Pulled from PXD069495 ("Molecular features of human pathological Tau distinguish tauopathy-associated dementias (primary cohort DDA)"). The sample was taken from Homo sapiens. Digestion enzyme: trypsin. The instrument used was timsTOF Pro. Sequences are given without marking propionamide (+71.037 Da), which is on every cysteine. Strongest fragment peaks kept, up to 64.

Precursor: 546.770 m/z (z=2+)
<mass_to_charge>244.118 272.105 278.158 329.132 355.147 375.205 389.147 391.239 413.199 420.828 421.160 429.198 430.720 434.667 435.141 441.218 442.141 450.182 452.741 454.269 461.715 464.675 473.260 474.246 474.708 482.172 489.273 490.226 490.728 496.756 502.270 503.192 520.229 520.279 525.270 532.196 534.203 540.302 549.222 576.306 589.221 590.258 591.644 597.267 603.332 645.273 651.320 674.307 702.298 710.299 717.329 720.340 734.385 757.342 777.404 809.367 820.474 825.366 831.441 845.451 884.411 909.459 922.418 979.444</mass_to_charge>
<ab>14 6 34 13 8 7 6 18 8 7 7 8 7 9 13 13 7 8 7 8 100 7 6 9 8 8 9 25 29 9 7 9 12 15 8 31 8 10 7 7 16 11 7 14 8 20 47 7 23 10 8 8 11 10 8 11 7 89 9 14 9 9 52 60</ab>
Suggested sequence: LGPCMEIMK [secure]
PTMs: only the fixed ones; Molecular formula: C46H81N11O13S3; Calculated monoisotopic mass: 1091.5177 Da; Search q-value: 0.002; Measured neutral mass: 1091.525 Da; Peptide ends: one end was not made by the enzyme
Assigned peaks:
int. PC 272.105
y2 278.158
y3 391.239
int. CME 435.141
y7 2+ 461.715
y8 2+ 490.226
y8 2+ isotope 490.728
y4-H2O 502.270
y4 520.279
int. PCMEI 645.273
y5 651.320
a6 674.307
b6 702.298
y6 825.366
y7 922.418
y8 979.444